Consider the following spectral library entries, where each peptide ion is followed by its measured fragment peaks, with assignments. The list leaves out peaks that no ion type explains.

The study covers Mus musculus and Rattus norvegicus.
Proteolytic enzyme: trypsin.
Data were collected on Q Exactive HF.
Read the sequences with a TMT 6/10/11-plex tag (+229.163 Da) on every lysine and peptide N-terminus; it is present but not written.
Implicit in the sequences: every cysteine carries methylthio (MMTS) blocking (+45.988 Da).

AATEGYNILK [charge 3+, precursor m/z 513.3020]
136.075 89 imm Y
200.139 11 int(NI-CO)
228.133 3 int(NI)
230.169 66 tag ion
273.211 9 a(1)
278.112 3 int(YN)
301.205 21 b(1)
344.248 6 a(2)
359.246 2 y(1)-NH3
372.242 16 b(2)
376.273 100 y(1)
445.294 3 a(3)
455.279 8 b(3)-H2O
473.289 16 b(3)
489.357 75 y(2)
574.337 6 a(4)
584.320 3 b(4)-H2O
602.331 27 b(4)
602.440 10 y(3)
641.343 4 b(5)-H2O
659.353 62 b(5)
716.482 6 y(4)
794.421 11 a(6)
822.413 20 b(6)
908.463 3 a(7)
936.458 32 b(7)
Conf.: 99%

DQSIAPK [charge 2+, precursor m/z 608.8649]
230.169 100 tag ion
345.195 78 b(1)
376.273 33 y(1)
445.258 17 a(2)
473.252 53 b(2)
473.325 98 y(2)
532.288 41 a(3)
542.272 6 b(3)-H2O
544.360 35 y(3)
560.284 64 b(3)
599.859 14 precursor-H2O++
645.371 28 a(4)
673.367 43 b(4)
716.414 5 a(5)
744.406 62 b(5)
744.473 6 y(5)
872.537 14 y(6)
Conf.: 99%

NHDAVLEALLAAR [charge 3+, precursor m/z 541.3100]
110.071 47 imm H
175.118 37 y(1)
185.128 7 int(AL)
230.169 100 tag ion
241.138 19 b(2)++
243.132 12 int(LE)
290.137 10 b(3)-NH3++
298.651 62 b(3)++
314.169 13 int(LEA)
334.169 93 b(4)++
344.211 41 b(1)
383.703 14 b(5)++
430.278 10 y(4)
596.295 32 b(3)
614.395 29 y(6)
667.334 15 b(4)
743.439 31 y(7)
766.400 15 b(5)
856.524 19 y(8)
Conf.: 99%